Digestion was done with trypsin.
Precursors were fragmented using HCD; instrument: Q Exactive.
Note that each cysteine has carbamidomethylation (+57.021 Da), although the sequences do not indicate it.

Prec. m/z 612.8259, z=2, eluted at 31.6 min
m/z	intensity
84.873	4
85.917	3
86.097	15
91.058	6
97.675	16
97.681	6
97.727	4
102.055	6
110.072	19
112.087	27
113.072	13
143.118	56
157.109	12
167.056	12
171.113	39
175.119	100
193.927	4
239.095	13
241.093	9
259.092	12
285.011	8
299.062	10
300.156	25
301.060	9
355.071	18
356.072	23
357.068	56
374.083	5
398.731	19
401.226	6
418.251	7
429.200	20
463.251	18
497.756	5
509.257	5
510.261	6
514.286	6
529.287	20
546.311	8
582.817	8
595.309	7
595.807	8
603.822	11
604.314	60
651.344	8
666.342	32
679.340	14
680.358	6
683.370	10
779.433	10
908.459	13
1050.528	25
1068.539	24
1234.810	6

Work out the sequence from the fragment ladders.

Neutral mass 1223.637 Da (precursor m/z 612.8259, 2+).

The y series goes from the C-terminus, and its starting value is water plus a proton (19.018):
y1 175.119: +156.101 = R
y3 418.251: +243.132 = possibly D + K, or R + S
y4 546.311: +128.060 = Q
y5 683.370: +137.059 = H
Difference between MH+ and the last y ion: 541.27 = a gap that this step does not resolve

From the N-terminus, the b series, with one proton (1.007) as its origin:
b2 171.113: +170.106 = possibly A + V, or G + L/I
b3 300.156: +129.043 = E
b4 429.200: +129.044 = E
b6 679.340: +250.140 = possibly H + L/I
b? 1050.528: +371.188 = a gap that this step does not resolve
From the last b ion to the whole peptide (MH+, less water): 156.11 = R

From b 429.200, y 683.370 and the neutral mass: 113.08 = L/I

That gives [170.106 Da]EELHQ[243.132 Da]R; these steps do not settle the rest. Read L as L or I.

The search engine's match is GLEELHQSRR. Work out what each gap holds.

- GL: calculated 170.106, observed 170.106
- SR: calculated 243.133, observed 243.132
Calculated mass 1223.637 Da; observed 1223.637 Da.

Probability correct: 0.99
Peaks accounted for:
Imm-L/I: 86.097
Imm-E: 102.055
Imm-H: 110.072
Imm-R-NH3: 112.087
a2: 143.118
y1-H2O: 157.109
b2: 171.113
y1: 175.119
internal EE: 259.092
b3: 300.156
y6²⁺: 398.731
y3-NH3: 401.226
y3: 418.251
b4: 429.200
y7²⁺: 463.251
internal HQSR: 509.257
y4-NH3: 529.287
y4: 546.311
precursor-H2O²⁺: 603.822
precursor-NH3²⁺: 604.314
a6: 651.344
y5-NH3: 666.342
b6: 679.340
y5: 683.370
y6-NH3: 779.433
y7-NH3: 908.459
b9: 1050.528